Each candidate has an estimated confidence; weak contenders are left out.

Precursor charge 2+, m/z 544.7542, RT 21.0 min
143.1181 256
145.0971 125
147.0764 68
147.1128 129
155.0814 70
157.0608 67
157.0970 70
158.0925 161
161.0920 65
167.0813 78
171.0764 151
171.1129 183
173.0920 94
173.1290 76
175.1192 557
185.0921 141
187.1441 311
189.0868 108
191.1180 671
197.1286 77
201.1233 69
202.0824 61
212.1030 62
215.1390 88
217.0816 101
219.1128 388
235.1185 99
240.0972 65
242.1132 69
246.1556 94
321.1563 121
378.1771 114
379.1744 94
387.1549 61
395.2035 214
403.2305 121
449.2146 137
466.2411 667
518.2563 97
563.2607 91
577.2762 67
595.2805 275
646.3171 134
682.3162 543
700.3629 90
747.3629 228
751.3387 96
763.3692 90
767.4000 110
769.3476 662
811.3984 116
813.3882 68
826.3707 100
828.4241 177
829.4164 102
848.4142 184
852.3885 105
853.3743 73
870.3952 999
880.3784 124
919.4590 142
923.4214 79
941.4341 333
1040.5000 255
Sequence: FATSSEAGYR
Confidence: 99%
Next best: none found
Mods: none
Share of listed intensity explained: 60%
Protein: Importin subunit beta-4 (MMYC01_200851, A0A175WGT3)
Protein's organism: Madurella mycetomatis
Residues whose order the peaks leave open: G8-Y9
Annotation: y1 +R = 175.1192, y3 +GY = 395.2035, y4 +A = 466.2411, y5 +E = 595.2805, y6 +S = 682.3162, y7 +S = 769.3476, y8 +T = 870.3952, y9 +A = 941.4341, b2 +FA = 219.1128, y1-NH3 = 158.0925, y2-NH3 = 321.1563, y3-NH3 = 378.1771, y4-NH3 = 449.2146, y5-H2O = 577.2762, y8-H2O = 852.3885, y8-NH3 = 853.3743, y9-H2O = 923.4214, a2 = 191.1180, AT-CO internal = 145.0971, AT-H2O internal = 155.0814, TS-CO internal = 161.0920, TS-H2O internal = 171.0764, AT internal = 173.0920, TS internal = 189.0868, SE internal = 217.0816

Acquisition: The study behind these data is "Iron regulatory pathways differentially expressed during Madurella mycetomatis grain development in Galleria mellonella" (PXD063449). The biological source of the sample is Madurella mycetomatis. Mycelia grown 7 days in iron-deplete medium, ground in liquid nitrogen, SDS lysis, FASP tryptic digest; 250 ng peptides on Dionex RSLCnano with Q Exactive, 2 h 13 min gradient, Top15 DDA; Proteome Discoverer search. Recorded for this sample: strain: MM55; material: mycelia; treatment: iron limitation; time: 7 days; medium: iron-deplete yeast nitrogen base with glucose and glutamine, pH 6.5; extract: SDS lysate, FASP tryptic digest. The peptides come from proteins digested with trypsin. Peptides were fragmented with HCD and the spectra were recorded on Q Exactive.